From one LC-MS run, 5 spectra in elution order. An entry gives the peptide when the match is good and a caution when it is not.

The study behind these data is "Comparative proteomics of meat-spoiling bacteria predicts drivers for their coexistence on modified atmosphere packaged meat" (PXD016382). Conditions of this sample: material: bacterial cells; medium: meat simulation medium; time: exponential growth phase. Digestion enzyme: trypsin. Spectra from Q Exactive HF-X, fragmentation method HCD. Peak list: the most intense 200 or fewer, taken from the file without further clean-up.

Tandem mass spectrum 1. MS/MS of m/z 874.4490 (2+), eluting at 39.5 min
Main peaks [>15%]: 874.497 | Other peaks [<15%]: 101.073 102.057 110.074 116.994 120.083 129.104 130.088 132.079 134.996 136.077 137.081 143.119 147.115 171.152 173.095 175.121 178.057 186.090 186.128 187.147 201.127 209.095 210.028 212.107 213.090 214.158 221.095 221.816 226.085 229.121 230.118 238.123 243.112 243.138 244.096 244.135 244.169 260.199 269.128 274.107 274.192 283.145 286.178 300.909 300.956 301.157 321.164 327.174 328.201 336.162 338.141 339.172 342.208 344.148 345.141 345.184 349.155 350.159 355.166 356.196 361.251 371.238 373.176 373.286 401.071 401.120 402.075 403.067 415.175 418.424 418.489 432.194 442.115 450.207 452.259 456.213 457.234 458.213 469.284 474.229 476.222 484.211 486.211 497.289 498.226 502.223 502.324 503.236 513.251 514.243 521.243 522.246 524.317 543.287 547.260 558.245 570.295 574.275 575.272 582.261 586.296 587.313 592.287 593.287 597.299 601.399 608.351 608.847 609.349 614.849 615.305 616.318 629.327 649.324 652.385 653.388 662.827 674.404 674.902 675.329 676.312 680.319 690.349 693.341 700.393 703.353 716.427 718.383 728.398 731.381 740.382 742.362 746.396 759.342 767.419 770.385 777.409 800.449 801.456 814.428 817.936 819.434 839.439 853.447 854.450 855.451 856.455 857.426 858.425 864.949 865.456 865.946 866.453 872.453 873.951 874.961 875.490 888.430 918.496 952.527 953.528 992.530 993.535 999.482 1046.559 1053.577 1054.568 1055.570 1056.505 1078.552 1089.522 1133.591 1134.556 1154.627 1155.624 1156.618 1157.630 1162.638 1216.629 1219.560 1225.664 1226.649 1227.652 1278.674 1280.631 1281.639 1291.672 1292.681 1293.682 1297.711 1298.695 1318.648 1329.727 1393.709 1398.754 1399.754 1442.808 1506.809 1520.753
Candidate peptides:
- YGQTAATTVSNGAYTIK at M+2 (0.80)
- YGQTAATTVSN(+0.98)GAYTIK at M+1 (0.10)
The 1 Da shift has two readings: isotope or deamidation.
Observed mass: 1746.883 Da (M+2 peak)
Explained peaks for the leading candidate:
immonium Q 101.073
y1-18 129.104
y1-17 130.088
immonium Y 136.077
immonium Y M+1 137.081
y1 147.115
b2 221.095
y2 260.199
a3 321.164
b3 349.155
b3 M+1 350.159
y3 361.251
b4-18 432.194
b4 450.207
b5-18 503.236
b5 521.243
b5 M+1 522.246
y4 524.317
b6-18 574.275
b6 592.287
b6 M+1 593.287
y6 652.385
y6 M+1 653.388
b7-18 675.329
b7-17 676.312
b7 693.341
y8 853.447
y8 M+1 854.450
y8 M+2 855.451
parent-17(2+) 864.949
parent-17(2+) M+1 865.456
y9 952.527
y9 M+1 953.528
y10 1053.577
y11 1154.627
y11 M+1 1155.624
y11 M+2 1156.618
y11 M+3 1157.630
y12 1225.664
y13-18 1278.674

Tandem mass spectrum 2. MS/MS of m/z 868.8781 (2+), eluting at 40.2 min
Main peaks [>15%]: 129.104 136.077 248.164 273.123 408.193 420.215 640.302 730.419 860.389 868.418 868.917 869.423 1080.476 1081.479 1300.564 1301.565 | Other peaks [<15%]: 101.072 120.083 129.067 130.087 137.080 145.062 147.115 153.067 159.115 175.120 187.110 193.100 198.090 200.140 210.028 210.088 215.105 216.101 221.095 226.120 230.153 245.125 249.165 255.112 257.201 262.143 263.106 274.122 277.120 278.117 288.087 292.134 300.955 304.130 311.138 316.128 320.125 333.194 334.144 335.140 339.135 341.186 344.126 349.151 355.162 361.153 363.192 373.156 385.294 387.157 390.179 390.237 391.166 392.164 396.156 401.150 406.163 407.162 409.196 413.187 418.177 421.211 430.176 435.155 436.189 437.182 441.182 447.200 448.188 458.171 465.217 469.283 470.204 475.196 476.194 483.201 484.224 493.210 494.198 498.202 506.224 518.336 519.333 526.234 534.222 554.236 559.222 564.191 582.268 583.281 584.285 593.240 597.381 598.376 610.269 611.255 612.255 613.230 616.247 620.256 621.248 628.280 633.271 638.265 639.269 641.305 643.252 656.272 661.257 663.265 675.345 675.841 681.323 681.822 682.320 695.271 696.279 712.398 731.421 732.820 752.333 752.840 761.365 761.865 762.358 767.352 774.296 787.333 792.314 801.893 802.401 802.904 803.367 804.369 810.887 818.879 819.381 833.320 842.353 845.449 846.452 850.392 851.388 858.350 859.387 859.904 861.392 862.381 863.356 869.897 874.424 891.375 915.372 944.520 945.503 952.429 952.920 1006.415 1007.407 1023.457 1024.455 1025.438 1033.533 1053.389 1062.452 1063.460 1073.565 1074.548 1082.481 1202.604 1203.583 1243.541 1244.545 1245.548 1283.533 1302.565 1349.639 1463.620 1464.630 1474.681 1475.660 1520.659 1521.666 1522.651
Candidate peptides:
- GSAGYGYGYGYGYGDTK at M+1 (0.99)
Modifications: none; Observed mass: 1735.742 Da (M+1 peak); Order not shown by the fragments: G1-S2
Explained peaks:
int AG-28 101.072
int AG 129.067
y1-18 129.104
y1-17 130.087
immonium Y 136.077
immonium Y M+1 137.080
b2 145.062
y1 147.115
int GY-28 193.100
b3-18 198.090
b3 216.101
int GY 221.095
y2-18 230.153
a4 245.125
y2 248.164
y2 M+1 249.165
b4-18 255.112
b4 273.123
int GYG 278.117
int AGY 292.134
y3 363.192
a5 408.193
a5 M+1 409.196
b5-18 418.177
y4 420.215
b5 436.189
int GYGY 441.182
a6 465.217
b6-18 475.196
b6 493.210
y5 583.281
y5 M+1 584.285
a7 628.280
b7-18 638.265
b7-18 M+1 639.269
y6 640.302
y6 M+1 641.305
b7 656.272
y7 803.367
y7 M+1 804.369
b9-18 858.350
y8 860.389
y8 M+1 861.392
b10-18 915.372
y9 1023.457
y9 M+1 1024.455
y10 1080.476
y10 M+1 1081.479
y10 M+2 1082.481
y11 1243.541
y11 M+1 1244.545
y11 M+2 1245.548
y12-17 1283.533
y12 1300.564
y12 M+1 1301.565
y12 M+2 1302.565
y13 1463.620
y13 M+1 1464.630
y14 1520.659
y14 M+1 1521.666

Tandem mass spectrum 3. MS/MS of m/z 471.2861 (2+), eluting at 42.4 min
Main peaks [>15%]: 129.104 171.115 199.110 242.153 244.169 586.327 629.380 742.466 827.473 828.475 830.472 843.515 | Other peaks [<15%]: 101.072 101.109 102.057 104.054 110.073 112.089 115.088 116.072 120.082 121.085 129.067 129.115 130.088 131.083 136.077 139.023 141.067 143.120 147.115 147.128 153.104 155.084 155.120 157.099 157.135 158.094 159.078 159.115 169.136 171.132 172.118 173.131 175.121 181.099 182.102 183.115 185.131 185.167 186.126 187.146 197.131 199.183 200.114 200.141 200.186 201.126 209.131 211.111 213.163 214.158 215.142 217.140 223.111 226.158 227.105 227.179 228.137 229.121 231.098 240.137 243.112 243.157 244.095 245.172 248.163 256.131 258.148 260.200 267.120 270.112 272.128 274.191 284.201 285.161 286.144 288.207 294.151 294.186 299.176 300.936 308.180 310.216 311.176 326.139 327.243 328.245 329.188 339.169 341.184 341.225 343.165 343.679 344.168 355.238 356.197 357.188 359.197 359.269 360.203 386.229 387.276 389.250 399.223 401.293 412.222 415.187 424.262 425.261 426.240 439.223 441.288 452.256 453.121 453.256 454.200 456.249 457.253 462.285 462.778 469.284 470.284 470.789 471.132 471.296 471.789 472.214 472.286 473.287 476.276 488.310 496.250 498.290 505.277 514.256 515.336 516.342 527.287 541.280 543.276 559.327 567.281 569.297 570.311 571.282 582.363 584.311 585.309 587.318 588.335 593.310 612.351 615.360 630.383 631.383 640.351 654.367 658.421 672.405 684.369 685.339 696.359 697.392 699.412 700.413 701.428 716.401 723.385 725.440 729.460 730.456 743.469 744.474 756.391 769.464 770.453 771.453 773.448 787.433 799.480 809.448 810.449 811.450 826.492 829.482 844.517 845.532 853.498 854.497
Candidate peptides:
- LGAINIDPK at M+1 (0.99)
Modifications: none; Observed mass: 940.558 Da (M+1 peak); Order not shown by the fragments: none
Explained peaks:
int GA-28 101.072
immonium K 101.109
int GA 129.067
y1-18 129.104
y1-17 130.088
a2 143.120
y1 147.115
b2-18 153.104
int AI-28 157.135
b2 171.115
b2 M+1 172.118
int AI 185.131
int IN-28 200.141
int ID-28 201.126
a3 214.158
y2-18 226.158
int IN 228.137
int ID 229.121
b3 242.153
b3 M+1 243.157
y2 244.169
y2 M+1 245.172
int AIN 299.176
a4 327.243
a4 M+1 328.245
y3-18 341.184
int INI 341.225
int NID 343.165
int NID M+1 344.168
b4 355.238
int GAIN 356.197
y3 359.197
y3 M+1 360.203
a5 441.288
b5-17 452.256
b5-17 M+1 453.256
int INID 456.249
int INID M+1 457.253
b5 469.284
b5 M+1 470.284
y5-17 569.297
b6 582.363
y5 586.327
b7 697.392
y6 699.412
y6 M+1 700.413
y7 770.453
y7 M+1 771.453
y8-17 810.449
y8-17 M+1 811.450
y8 827.473
y8 M+1 828.475
y8 M+2 829.482

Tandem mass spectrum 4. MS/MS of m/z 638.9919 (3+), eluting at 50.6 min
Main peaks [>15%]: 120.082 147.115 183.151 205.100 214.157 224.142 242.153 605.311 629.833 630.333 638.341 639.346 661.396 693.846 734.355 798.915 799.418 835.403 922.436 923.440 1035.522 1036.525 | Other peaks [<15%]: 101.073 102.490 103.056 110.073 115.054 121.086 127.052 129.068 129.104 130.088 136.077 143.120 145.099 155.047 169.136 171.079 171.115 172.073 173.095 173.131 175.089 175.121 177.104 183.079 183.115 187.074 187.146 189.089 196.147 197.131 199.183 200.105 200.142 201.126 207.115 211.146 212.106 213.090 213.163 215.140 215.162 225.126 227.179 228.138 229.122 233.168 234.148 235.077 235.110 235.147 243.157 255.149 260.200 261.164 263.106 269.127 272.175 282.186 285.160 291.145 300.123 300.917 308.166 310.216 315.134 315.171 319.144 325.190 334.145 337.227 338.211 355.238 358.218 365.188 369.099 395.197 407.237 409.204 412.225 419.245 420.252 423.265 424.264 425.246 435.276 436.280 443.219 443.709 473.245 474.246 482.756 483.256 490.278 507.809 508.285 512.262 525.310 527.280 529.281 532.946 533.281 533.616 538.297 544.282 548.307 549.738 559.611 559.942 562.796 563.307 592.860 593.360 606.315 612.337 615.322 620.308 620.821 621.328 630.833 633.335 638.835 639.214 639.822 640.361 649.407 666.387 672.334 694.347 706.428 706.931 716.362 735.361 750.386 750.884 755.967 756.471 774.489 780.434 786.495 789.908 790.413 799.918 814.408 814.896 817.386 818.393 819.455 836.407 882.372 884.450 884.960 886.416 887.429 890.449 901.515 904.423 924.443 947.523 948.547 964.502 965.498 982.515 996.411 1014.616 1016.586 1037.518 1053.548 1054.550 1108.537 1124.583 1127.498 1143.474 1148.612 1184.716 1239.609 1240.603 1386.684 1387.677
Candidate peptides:
- FGNPIFDAAW(+15.99)NKDYIK (0.90)
Modifications: oxidation on W10; Observed mass: 1913.954 Da; Order not shown by the fragments: none
Explained peaks:
immonium F 120.082
immonium F M+1 121.086
y1-18 129.104
y1-17 130.088
immonium Y 136.077
y1 147.115
a2 177.104
b2 205.100
y2 260.200
int GNP 269.127
a3 291.145
b3 319.144
int NPI 325.190
int FDA 334.145
int PIF 358.218
y3 423.265
int PIFD 473.245
int PIFD M+1 474.246
y7-18(2+) 482.756
y7-18(2+) M+1 483.256
y8(2+) 527.280
b5 529.281
y13(3+) 532.946
y13(3+) M+1 533.281
y13(3+) M+2 533.616
y4 538.297
int PIFDA 544.282
y9(2+) 562.796
int PIFDAA 615.322
y10(2+) 620.308
y5 666.387
y11(2+) 693.846
y11(2+) M+1 694.347
y12(2+) 750.386
y12(2+) M+1 750.884
y6 780.434
y13-18(2+) 789.908
y13-18(2+) M+1 790.413
y13(2+) 798.915
y13(2+) M+1 799.418
y13(2+) M+2 799.918
y15(2+) 884.450
y15(2+) M+1 884.960
y7-18 964.502
y7-18 M+1 965.498
y7 982.515
y8 1053.548
y8 M+1 1054.550
y9 1124.583
y10 1239.609
y10 M+1 1240.603
y11 1386.684
y11 M+1 1387.677

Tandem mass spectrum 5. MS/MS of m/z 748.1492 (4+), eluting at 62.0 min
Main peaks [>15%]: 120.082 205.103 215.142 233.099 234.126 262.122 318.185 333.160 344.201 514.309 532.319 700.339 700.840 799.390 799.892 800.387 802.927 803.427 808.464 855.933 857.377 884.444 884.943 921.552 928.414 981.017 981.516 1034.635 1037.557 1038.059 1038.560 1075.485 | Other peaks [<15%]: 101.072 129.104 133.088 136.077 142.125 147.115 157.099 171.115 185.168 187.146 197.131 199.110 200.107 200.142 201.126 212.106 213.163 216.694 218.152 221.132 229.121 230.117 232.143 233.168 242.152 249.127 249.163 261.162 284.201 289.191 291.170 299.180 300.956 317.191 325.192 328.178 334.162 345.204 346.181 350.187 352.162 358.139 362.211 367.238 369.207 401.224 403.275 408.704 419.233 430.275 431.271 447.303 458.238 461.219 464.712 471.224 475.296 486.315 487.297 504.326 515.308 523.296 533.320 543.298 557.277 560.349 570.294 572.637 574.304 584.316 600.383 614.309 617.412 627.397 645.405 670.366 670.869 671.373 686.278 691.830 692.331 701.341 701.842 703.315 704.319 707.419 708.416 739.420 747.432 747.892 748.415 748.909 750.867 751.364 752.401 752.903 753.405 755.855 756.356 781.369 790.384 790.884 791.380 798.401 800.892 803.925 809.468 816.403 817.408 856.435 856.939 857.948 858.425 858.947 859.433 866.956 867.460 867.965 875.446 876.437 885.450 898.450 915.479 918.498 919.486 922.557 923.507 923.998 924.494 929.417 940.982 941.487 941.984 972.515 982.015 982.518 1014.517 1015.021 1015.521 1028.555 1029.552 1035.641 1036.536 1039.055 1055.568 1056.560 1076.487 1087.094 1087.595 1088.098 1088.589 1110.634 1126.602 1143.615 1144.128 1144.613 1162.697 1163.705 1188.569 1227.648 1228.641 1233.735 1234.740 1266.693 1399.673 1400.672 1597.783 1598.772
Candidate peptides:
- TMIDNQLVLDIQTYITAHKEELQSGK at M+1 (0.99)
Modifications: none; Observed mass: 2988.568 Da (M+1 peak); Order not shown by the fragments: T1-M2, N5-Q6, Y14-I15, K19-E21, S24-G25
Explained peaks:
immonium Q 101.072
y1-18 129.104
immonium Y 136.077
y1 147.115
a2 205.103
b2 233.099
y3 291.170
a3 318.185
b3-18 328.178
b3 346.181
int DNQ 358.139
y4-18 401.224
y4 419.233
b4 461.219
int IDNQ 471.224
y5-18 514.309
y5-18 M+1 515.308
y5 532.319
y5 M+1 533.320
b6 703.315
b6 M+1 704.319
y13(2+) 752.401
y13(2+) M+1 752.903
y13(2+) M+2 753.405
b7-18 798.401
y14(2+) 802.927
y14(2+) M+1 803.427
y14(2+) M+2 803.925
b7 816.403
b7 M+1 817.408
y15(2+) 866.956
y15(2+) M+1 867.460
y15(2+) M+2 867.965
b8-17 898.450
b8 915.479
y8 918.498
y24(3+) 919.486
y16(2+) 923.507
y17-17(2+) 972.515
y17(2+) 981.017
y17(2+) M+1 981.516
y17(2+) M+2 982.015
y17(2+) M+3 982.518
b9 1028.555
b9 M+1 1029.552
y18(2+) 1037.557
y18(2+) M+1 1038.059
y18(2+) M+2 1038.560
y18(2+) M+3 1039.055
y9 1055.568
y19(2+) 1087.094
y19(2+) M+1 1087.595
y19(2+) M+2 1088.098
y10 1126.602
y11 1227.648
y11 M+1 1228.641